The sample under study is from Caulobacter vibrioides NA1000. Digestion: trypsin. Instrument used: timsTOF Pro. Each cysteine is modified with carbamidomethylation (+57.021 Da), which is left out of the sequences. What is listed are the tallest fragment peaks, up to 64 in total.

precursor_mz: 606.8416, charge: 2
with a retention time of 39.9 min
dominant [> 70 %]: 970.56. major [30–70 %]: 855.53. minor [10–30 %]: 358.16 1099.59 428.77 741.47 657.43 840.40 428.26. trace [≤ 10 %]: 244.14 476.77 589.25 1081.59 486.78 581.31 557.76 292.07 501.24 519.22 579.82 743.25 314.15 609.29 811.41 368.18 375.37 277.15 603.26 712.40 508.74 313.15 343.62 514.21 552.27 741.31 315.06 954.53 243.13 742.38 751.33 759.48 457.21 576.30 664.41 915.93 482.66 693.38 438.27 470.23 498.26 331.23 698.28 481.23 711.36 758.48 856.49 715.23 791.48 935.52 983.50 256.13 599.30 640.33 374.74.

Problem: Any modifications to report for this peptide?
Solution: No, none to report.

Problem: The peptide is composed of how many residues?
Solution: A total of 12 residues.

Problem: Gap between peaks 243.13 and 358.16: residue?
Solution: A difference of 115.03 is observed; it matches aspartate (D), residue mass 115.03.

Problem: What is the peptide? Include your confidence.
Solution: IEDPTALAAALK, 99%

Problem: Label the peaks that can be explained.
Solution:
243.13: b2
331.23: y3
358.16: b3
428.26: y9 2+
476.77: y10-H2O 2+
609.29: b6-H2O
657.43: y7
758.48: y8
811.41: b8
855.53: y9
970.56: y10
1081.59: y11-H2O
1099.59: y11